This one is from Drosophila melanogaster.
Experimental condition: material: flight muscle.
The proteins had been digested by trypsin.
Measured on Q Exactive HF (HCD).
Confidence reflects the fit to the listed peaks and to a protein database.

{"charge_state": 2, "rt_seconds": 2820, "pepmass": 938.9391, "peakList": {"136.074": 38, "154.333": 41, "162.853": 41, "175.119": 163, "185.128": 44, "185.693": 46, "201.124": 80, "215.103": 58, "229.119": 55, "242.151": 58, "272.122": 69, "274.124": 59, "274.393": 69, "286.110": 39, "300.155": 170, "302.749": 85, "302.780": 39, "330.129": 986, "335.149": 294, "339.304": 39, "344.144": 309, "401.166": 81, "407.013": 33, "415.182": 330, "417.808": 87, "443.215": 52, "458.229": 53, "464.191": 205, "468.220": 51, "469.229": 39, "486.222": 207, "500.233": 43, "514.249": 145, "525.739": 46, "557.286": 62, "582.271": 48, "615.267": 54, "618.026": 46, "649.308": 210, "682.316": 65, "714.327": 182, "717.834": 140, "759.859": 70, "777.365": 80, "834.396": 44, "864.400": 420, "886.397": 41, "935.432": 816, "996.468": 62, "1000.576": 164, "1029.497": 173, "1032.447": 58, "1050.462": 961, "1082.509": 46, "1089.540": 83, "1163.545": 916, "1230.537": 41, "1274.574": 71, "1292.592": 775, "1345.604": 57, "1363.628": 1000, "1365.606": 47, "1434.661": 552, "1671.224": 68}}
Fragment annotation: 1363.628: y11; 330.129: b3; 1050.462: y8; 1163.545: y9; 935.432: y7; 1292.592: y10; 1434.661: y12; 864.400: y6; 415.182: int(DDLA); 344.144: int(DDL); 335.149: y2; 649.308: y4; 464.191: y3; 714.327: b7; 300.155: int(DLA); 175.119: y1; 514.249: b5; 717.834: y12^2; 777.365: y5; 201.124: int(DL-CO); 1274.574: y10-H2O; 272.122: int(AAE); 682.316: y11^2; 1032.447: y8-H2O; 215.103: b2; 1345.604: y11-H2O; 229.119: int(DL); 443.215: b4; 582.271: y9^2; 525.739: y8^2; 185.128: int(LA)
Assignment: VDDLAAELDASQK[Carbamidomethyl]EC[Carbamidomethyl]R (confidence 90%)
Elemental formula: C75H125N23O31S
Theoretical neutral mass: 1875.8633 Da
Precursor error: +0.2 ppm
Explained intensity: 81%
Bonds covered: 14 of 15
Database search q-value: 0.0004
Observed mass: 1875.864 Da
Order not fixed by the main ion series: V1-D2